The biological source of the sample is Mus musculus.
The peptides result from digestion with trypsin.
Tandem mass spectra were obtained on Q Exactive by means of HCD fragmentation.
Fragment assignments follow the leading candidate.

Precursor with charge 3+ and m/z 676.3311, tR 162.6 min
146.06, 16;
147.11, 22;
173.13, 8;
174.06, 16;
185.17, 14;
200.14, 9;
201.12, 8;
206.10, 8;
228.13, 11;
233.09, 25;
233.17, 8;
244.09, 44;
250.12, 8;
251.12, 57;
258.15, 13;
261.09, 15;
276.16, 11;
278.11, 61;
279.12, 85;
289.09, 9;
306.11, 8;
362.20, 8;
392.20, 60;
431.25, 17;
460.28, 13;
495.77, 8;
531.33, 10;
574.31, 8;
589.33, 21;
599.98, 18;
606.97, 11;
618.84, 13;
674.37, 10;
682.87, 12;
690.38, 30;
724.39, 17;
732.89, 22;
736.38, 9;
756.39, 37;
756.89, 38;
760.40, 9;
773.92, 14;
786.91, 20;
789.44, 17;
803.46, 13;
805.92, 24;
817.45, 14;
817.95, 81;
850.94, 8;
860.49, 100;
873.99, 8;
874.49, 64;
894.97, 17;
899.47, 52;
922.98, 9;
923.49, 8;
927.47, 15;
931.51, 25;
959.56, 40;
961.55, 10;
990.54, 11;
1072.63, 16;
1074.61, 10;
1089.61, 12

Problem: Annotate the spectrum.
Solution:
147.11 y1 +K
431.25 y7^2
990.54 y8 +E
495.77 y8^2
1089.61 y9 +V
618.84 y10^2 +F
682.87 y11^2 +Q
756.39 y12^2 +M[+15.9949]
805.92 y13^2 +V
927.47 y15^2 +DQ
174.06 b1 +[+42.0106]-M
289.09 b2 +D
724.39 y12-64^2
773.92 y13-64^2
146.06 a1
261.09 a2
756.89 y12^2 isotope

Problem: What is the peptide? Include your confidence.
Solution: [+42.0106]-MDQVM[+15.9949]QFVEPSRQFVK, 0.99
Likely interfering peptide: MFLVGLTGGIASGK [z=2] - b2 279.12, y4 362.20, b3 392.20, y7 589.33, y8 690.38, y9 803.46, y10 860.49, y11 959.56